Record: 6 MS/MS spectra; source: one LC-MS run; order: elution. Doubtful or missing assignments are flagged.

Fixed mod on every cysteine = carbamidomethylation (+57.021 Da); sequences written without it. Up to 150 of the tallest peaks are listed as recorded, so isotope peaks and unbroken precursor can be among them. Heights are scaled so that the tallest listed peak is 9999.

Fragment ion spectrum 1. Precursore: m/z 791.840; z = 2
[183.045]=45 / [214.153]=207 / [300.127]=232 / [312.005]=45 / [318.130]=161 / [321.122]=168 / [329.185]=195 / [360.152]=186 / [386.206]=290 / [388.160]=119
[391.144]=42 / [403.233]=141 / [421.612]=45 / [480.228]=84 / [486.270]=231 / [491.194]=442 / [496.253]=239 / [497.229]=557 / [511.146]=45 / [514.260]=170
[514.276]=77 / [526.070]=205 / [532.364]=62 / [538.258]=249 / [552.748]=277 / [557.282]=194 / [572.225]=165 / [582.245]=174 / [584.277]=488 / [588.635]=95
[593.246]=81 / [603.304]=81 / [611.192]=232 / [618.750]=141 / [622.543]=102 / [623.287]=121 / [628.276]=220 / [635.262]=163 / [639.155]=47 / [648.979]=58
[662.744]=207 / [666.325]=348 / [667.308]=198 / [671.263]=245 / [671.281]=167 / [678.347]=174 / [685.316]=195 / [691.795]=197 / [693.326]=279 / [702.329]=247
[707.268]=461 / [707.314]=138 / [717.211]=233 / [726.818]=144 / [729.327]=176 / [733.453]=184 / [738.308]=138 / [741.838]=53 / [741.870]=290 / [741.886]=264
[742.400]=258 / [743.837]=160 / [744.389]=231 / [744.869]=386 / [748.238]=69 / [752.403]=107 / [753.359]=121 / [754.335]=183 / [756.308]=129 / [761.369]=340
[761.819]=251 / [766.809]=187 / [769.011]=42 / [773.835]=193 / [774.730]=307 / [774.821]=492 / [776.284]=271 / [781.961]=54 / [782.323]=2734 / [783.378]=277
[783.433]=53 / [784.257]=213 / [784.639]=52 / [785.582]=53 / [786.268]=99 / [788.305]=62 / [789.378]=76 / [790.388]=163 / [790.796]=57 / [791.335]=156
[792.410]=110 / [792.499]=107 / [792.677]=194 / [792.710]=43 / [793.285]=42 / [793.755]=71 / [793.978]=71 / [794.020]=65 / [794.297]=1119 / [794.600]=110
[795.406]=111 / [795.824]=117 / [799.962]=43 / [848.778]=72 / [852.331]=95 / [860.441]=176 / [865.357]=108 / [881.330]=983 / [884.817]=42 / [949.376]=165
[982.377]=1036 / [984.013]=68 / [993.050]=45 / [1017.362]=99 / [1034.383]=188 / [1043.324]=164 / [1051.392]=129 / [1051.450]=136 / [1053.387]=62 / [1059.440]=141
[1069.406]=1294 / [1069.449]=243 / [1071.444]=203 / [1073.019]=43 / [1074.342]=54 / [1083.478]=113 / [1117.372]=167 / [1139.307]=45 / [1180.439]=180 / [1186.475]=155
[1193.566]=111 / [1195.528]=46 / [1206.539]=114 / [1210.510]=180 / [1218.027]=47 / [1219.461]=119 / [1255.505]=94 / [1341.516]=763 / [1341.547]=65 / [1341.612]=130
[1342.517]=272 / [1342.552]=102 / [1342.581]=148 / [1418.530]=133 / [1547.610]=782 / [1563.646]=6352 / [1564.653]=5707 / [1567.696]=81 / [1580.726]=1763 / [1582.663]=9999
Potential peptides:
* QLSGQSTSSDTTY[Phospho]K (secure)
Modifications: phosphorylation on Y13
Molecular formula: C61H100N17O30P
From protein: Transcription factor 20 (TCF20, Q9UGU0)
Species: Homo sapiens
Measured neutral mass: 1581.665 Da
Annotation:
a2+ 214.153
internal DTT 318.130
b3+ 329.185
internal SGQS 360.152
b4+ 386.206
internal TSSD 391.144
a5+ 486.270
y3+ 491.194
b5-H2O+ 496.253
b5-NH3+ 497.229
b5+ 514.260
b6-NH3+ 584.277
y11-H2O++ 618.750
y12-NH3++ 662.744
y12++ 671.263
b7-NH3+ 685.316
b7+ 702.329
y5+ 707.268
y6-H2O+ 776.284
b8+ 789.378
y6+ 794.297
y7+ 881.330
y8+ 982.377
y9-H2O+ 1051.392
y9+ 1069.406
y10-NH3+ 1180.439
y12+ 1341.516
y12+ 13C 1342.517
b13-H2O+ 1418.530
prec+ 1582.663

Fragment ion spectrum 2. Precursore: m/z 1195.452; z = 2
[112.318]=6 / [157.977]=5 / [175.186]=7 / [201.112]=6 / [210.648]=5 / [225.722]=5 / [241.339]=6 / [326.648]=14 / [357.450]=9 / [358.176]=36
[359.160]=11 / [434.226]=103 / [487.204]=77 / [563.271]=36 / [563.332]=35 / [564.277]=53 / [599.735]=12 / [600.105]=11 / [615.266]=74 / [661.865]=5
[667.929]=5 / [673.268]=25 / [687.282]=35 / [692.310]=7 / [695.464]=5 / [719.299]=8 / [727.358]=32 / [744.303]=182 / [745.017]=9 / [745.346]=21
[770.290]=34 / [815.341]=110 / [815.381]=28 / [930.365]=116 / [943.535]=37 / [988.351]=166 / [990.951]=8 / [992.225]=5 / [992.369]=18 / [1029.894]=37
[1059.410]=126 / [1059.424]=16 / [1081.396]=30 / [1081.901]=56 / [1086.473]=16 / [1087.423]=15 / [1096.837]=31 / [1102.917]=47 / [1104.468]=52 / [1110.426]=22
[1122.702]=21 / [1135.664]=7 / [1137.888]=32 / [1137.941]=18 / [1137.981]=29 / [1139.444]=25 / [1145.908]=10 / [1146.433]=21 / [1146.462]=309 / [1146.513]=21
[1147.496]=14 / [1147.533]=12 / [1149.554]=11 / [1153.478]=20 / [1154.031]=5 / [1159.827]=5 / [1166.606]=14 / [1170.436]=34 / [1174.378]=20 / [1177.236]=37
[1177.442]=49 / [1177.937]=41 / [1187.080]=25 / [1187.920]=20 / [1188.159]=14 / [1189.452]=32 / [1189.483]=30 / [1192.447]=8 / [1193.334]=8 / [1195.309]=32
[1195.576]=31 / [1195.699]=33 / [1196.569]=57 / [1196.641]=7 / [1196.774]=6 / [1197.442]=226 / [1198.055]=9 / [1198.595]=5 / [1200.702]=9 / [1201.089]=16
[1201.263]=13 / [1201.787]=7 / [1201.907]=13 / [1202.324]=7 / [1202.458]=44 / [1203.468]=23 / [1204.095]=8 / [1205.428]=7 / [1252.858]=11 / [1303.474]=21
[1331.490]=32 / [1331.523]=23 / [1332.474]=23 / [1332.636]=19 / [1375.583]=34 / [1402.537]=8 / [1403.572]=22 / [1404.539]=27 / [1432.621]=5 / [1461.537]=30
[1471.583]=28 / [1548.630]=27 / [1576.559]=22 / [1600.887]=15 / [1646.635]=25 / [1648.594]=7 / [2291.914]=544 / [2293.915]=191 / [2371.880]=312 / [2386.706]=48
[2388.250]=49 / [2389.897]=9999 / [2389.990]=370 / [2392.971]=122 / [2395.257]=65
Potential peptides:
* VEEEQEADEEDVS[Phospho]EEEAESK (probable)
* VEEEQEADEEDVSEEEAES[Phospho]K (outside chance)
Localization is not certain.
Modifications: phosphorylation on S13
Molecular formula: C91H141N22O51P
From protein: Thioredoxin-related transmembrane protein 1 (TMX1, Q9H3N1)
Species: Homo sapiens
Measured neutral mass: 2388.889 Da
Annotation (best match):
y4+ 434.226
b4+ 487.204
y5+ 563.271
b5+ 615.266
y6+ 692.310
b6+ 744.303
b7+ 815.341
b8+ 930.365
y8+ 988.351
b9+ 1059.410
y18++ 1081.396
y18++ 13C 1081.901
y9+ 1087.423
y10-H3PO4+ 1104.468
y19++ 1145.908
prec-H3PO4++ 1146.462
b10-H2O+ 1170.436
b11+ 1303.474
y11+ 1331.490
b12+ 1402.537
y14-H3PO4+ 1548.630
prec+ 2389.897

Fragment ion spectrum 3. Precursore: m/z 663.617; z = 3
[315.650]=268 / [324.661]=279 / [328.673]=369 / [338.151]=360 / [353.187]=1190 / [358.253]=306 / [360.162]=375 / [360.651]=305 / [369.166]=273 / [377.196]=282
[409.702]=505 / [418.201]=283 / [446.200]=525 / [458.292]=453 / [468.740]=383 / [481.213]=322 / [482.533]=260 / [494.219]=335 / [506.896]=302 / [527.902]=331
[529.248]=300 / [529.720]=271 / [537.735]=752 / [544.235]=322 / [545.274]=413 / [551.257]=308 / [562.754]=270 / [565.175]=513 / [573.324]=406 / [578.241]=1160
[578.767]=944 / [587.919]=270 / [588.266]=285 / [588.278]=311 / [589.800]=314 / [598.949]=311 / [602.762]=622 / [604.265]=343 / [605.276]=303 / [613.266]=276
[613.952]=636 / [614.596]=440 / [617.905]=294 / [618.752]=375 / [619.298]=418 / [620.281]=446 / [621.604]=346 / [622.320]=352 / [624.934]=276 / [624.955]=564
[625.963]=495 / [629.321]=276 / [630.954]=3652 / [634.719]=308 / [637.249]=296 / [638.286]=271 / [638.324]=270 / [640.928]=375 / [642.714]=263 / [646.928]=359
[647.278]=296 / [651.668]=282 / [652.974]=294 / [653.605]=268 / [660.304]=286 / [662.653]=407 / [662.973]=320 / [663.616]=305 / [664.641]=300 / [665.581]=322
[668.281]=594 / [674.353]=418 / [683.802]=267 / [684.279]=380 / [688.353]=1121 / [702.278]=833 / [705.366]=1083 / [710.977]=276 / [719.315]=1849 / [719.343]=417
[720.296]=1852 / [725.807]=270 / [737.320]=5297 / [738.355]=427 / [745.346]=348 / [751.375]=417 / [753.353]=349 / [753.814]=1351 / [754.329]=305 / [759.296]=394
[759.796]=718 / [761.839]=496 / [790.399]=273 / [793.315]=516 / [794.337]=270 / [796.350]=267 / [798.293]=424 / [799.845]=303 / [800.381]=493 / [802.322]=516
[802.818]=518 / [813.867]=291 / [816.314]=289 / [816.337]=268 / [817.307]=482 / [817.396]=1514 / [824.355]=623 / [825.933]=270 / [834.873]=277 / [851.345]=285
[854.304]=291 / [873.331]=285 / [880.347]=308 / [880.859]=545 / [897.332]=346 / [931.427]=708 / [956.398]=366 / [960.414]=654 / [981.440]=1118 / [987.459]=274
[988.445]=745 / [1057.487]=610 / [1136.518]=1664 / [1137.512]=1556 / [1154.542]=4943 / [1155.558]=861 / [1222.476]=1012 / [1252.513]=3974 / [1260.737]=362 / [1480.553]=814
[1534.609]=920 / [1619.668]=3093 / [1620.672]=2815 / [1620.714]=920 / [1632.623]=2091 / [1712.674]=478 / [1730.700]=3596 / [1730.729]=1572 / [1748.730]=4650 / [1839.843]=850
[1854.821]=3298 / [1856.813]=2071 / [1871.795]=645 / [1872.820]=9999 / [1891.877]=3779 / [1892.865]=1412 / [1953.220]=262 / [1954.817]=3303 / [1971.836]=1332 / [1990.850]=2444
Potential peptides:
* QHLENDPGS[Phospho]NEDTDIPK (secure)
Modifications: phosphorylation on S9
Molecular formula: C78H122N23O36P
From protein: Thioredoxin-like protein 1 (TXNL1, O43396)
Species: Homo sapiens
Measured neutral mass: 1987.829 Da
Annotation:
b6-H2O++ 360.162
b6-NH3++ 360.651
b6++ 369.166
b8++ 446.200
y10-H3PO4++ 529.248
b10-H3PO4++ 537.735
y5+ 573.324
y10++ 578.241
b5-NH3+ 605.276
prec-H3PO4+++ 630.954
prec+++ 663.616
y12++ 684.279
y6+ 688.353
b6-H2O+ 719.315
b6-NH3+ 720.296
b6+ 737.320
b13++ 759.296
b13++ 13C 759.796
y7-NH3+ 800.381
y7+ 817.396
b15-H3PO4++ 824.355
b15++ 873.331
y8+ 931.427
b9-H3PO4+ 960.414
y10-H3PO4+ 1057.487
y11-H3PO4+ 1154.542
y11+ 1252.513
b14-H3PO4+ 1534.609

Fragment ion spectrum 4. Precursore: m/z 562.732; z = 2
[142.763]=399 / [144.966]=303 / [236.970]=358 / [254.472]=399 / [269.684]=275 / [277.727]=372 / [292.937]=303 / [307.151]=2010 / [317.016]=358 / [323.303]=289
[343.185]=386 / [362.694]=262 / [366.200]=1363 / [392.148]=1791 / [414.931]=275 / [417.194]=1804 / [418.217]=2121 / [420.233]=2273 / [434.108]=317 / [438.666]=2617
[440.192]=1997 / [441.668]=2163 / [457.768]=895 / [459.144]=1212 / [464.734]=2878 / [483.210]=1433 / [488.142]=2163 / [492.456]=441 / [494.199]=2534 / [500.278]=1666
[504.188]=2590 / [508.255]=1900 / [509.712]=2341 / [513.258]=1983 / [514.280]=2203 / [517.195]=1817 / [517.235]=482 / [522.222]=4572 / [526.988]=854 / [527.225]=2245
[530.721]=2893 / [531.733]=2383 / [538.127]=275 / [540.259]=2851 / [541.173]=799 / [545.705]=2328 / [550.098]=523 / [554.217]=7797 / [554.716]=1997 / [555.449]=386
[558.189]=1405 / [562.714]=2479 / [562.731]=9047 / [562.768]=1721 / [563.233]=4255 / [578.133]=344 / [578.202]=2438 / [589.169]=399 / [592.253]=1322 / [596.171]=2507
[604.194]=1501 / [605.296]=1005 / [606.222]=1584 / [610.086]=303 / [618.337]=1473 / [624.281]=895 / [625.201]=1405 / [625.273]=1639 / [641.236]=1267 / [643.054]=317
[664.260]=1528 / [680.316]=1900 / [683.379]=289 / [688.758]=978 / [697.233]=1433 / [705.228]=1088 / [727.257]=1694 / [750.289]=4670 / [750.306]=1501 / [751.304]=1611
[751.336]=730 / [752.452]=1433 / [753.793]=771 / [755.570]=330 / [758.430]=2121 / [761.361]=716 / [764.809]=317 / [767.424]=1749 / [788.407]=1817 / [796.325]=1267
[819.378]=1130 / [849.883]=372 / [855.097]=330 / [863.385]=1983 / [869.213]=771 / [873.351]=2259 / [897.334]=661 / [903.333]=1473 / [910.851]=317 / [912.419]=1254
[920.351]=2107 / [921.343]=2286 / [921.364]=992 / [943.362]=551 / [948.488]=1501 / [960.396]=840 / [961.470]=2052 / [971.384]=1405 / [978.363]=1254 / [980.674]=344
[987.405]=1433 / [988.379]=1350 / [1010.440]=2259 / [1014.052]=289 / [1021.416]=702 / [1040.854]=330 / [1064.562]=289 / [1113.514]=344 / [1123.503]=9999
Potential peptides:
* M[Oxidation]NLY[Phospho]SLCK (probable)
Modifications: oxidation on M1 and phosphorylation on Y4
Molecular formula: C44H74N11O17PS2
From protein: Serine/threonine-protein kinase Nek7 (NEK7, Q8TDX7)
Species: Homo sapiens
Measured neutral mass: 1123.449 Da
Annotation:
y2+ 307.151
y3+ 420.233
prec-NH3++ 554.217
prec-NH3++ 13C 554.716
b5+ 705.228
y5+ 750.289
y6+ 863.385
y7-NH3+ 960.396
b7+ 978.363

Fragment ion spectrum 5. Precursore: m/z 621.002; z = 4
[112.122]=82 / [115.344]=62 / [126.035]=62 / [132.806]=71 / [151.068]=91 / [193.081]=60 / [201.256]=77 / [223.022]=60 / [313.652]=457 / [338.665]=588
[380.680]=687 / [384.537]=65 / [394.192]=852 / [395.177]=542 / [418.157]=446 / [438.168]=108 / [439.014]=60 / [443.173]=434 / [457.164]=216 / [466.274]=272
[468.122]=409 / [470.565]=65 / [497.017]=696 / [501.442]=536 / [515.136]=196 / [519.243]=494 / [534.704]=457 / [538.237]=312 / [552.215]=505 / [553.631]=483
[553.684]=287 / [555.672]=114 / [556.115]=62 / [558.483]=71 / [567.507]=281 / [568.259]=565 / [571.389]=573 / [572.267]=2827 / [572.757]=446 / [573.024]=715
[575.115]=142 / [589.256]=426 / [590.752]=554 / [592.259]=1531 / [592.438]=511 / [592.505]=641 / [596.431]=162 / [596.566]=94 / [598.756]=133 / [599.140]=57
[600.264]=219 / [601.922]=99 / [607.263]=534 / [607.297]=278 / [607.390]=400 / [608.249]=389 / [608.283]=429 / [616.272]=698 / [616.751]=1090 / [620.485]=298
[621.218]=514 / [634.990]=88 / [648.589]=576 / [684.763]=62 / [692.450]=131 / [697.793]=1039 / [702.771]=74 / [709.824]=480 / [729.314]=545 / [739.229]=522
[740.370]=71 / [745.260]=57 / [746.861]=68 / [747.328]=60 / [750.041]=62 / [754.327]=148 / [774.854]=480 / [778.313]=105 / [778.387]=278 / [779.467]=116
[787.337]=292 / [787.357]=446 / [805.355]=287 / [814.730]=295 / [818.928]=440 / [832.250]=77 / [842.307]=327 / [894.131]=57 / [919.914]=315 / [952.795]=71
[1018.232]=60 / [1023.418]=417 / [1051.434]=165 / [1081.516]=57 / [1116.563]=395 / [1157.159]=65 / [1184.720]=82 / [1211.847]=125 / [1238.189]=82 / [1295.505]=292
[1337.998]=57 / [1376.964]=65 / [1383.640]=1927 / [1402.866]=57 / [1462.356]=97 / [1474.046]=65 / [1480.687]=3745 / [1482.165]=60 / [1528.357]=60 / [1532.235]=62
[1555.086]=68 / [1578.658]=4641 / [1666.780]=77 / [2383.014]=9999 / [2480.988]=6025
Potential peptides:
* ERDHS[Phospho]PTPSVFNSDEERY[Phospho]R (uncertain)
* ERDHSPT[Phospho]PSVFNSDEERY[Phospho]R (outside chance)
* ERDHS[Phospho]PTPS[Phospho]VFNSDEERYR (outside chance)
* ERDHS[Phospho]PTPSVFNS[Phospho]DEERYR (outside chance)
Localization is not certain.
Measured neutral mass: 2479.979 Da
Annotation (best match):
b4+ 538.237
b5-H3PO4+ 607.263
prec-NH3++++ 616.751
y15+++ 648.589
y10++ 697.793
b7-H3PO4+ 805.355
b17-H2O++ 1023.418
y9+ 1295.505
y12+ 1578.658
prec+ 2480.988

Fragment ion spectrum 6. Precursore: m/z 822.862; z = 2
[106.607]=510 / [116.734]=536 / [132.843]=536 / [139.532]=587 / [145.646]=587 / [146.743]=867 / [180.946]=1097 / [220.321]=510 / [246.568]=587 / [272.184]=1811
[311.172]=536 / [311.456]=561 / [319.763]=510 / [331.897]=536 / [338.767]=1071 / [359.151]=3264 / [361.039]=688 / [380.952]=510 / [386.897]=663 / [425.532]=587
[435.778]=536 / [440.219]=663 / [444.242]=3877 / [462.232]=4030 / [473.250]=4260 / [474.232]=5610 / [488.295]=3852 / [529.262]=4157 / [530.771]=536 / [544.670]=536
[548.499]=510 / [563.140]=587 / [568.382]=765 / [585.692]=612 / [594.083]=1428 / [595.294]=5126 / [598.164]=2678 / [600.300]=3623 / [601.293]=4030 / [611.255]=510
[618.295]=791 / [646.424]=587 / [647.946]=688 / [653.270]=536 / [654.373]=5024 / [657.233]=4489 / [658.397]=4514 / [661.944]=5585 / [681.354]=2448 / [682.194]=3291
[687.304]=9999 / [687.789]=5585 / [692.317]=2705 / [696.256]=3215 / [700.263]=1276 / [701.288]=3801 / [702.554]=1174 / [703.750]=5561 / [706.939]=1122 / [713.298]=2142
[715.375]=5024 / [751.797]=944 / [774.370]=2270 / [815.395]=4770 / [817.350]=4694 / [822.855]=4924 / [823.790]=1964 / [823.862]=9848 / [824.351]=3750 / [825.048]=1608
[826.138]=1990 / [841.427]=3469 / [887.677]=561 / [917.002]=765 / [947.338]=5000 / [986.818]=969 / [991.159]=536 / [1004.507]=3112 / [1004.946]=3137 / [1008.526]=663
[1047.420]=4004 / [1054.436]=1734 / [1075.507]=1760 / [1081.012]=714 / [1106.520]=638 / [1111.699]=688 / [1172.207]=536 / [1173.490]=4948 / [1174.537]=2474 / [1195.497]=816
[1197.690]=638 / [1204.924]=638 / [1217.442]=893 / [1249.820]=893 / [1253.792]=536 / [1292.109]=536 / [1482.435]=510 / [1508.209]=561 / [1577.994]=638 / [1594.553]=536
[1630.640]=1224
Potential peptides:
* DGVSLGAVS[Phospho]STEEASR (favoured)
* DGVSLGAVSS[Phospho]TEEASR (outside chance)
Localization is not certain.
From protein: Small integral membrane protein 1 (SMIM1, B2RUZ4)
Species: Homo sapiens
Measured neutral mass: 1643.709 Da
Annotation (best match):
b4+ 359.151
y4+ 462.232
y9-H3PO4++ 474.232
b6+ 529.262
b7+ 600.300
b8-H2O+ 681.354
y13++ 687.304
y6+ 692.317
prec++ 822.855
b11+ 1054.436
y11-H3PO4+ 1075.507
y11+ 1173.490

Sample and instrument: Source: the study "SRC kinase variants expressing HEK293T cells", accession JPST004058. In terms of species, the sample is from Homo sapiens. Recorded for this sample: strain: HEK293T; material: cell lysate; extract: TiO2 phosphopeptide enrichment. The proteins were cleaved with trypsin.